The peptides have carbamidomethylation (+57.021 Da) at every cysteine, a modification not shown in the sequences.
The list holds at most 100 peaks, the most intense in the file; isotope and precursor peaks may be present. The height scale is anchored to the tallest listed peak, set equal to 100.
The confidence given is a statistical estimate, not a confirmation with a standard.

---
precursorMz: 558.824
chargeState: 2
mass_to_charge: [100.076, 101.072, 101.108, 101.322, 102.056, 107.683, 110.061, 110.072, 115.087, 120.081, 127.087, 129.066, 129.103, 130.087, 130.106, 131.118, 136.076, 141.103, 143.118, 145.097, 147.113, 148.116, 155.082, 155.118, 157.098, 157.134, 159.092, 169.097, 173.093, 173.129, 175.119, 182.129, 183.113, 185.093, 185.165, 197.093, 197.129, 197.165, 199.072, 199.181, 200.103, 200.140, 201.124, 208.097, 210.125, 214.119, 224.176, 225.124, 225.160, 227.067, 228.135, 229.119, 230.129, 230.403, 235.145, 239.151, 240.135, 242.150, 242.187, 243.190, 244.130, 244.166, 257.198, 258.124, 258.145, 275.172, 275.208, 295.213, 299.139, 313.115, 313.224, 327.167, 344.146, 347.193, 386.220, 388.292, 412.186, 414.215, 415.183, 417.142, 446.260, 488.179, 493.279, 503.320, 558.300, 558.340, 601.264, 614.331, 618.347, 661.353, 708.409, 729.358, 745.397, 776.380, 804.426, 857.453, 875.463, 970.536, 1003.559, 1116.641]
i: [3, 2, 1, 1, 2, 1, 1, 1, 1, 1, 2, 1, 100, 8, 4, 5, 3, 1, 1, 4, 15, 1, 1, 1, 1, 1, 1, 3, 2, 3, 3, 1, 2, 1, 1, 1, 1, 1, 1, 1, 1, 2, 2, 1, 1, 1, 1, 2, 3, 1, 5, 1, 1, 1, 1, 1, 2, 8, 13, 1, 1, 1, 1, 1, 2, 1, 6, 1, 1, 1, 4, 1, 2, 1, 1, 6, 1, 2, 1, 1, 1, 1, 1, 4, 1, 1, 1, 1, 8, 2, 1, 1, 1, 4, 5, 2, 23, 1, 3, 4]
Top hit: LKAWN(+0.98)DIKK - firm, 99%
Formula: C52H85N13O14 | Calculated mass: 1115.6339 Da | Bond coverage: 8 of 8 | Protein: Large ribosomal subunit protein uL4 (Rpl4, Q9D8E6) | Residues: 174-182 | Taxon: Mus musculus | Measured neutral mass: 1115.633 Da | Stretches of unproven order: none
Peak labels: 147.113 y(1), 275.208 y(2), 388.292 y(3), 503.320 y(4), 618.347 y(5), 804.426 y(6), 875.463 y(7), 1003.559 y(8), 242.187 b(2), 313.224 b(3), 614.331 b(5), 729.358 b(6), 970.536 b(8), 129.103 y(1)-H2O, 130.087 y(1)-NH3, 257.198 y(2)-H2O, 857.453 y(7)-H2O, 493.279 y(8)-H2O++, 224.176 b(2)-H2O, 225.160 b(2)-NH3, 295.213 b(3)-H2O, 1116.641 parent, 344.146 int(N(+0.98)DI), 386.220 int(KAW), 417.142 int(WN(+0.98)D), 488.179 int(AWN(+0.98)D), 101.108 imm(K), 159.092 imm(W), 130.106 y(1)-H2O isotope, 148.116 y(1) isotope, 243.190 b(2) isotope

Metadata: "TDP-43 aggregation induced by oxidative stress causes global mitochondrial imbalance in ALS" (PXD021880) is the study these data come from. Species sampled: Mus musculus. Digestion was done with trypsin. Spectra from Q Exactive HF. Charge deconvolution was applied to those fragments whose charge was readable.